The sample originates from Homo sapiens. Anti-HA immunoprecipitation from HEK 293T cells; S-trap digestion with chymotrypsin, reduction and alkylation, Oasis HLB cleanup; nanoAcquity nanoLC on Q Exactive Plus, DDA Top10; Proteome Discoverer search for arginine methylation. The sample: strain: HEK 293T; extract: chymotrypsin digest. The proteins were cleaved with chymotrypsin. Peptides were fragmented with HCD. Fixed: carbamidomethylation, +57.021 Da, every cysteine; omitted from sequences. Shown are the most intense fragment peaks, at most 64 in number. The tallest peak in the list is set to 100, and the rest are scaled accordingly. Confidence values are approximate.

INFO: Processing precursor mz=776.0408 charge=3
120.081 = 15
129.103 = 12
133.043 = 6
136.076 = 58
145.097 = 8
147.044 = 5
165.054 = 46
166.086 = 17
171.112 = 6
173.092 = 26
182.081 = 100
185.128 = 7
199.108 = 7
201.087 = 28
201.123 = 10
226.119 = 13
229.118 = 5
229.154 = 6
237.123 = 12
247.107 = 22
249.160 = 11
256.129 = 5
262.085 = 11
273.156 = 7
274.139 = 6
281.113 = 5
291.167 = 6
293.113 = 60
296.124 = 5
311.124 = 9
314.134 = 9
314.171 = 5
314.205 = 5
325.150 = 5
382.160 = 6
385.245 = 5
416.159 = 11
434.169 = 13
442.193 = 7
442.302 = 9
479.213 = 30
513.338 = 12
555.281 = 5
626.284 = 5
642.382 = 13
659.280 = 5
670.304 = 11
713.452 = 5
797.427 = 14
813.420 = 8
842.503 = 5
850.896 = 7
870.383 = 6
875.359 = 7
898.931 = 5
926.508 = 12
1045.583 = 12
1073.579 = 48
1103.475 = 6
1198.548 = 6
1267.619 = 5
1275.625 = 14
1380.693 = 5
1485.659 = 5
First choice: TATCPQSELDAETVKSILAEY
Match confidence: 0.90
Competing matches: none
Molecular formula: C99H160N24O38S | Precursor mass error: -1.7 ppm | Intensity explained: 44% | Bond coverage: 9 of 20 | Protein's organism: Homo sapiens | Precursor neutral mass: 2325.101 Da
Peak identities:
182.08 → y1
293.11 → y2-H2O
136.08 → Imm-Y
173.09 → b2
434.17 → b4
416.16 → b4-H2O
670.30 → int(PQSELD)
311.12 → y2
442.30 → int(KSIL)
145.10 → a2
875.36 → b8
850.90 → b16-H2O^2
442.19 → int(PQSE)
382.16 → y3
1103.48 → b10
274.14 → b3
133.04 → Imm-C(cam)
1485.66 → b14-H2O
659.28 → b6
256.13 → b3-H2O
314.21 → int(SIL)
314.17 → int(LAE)
385.25 → int(SILA)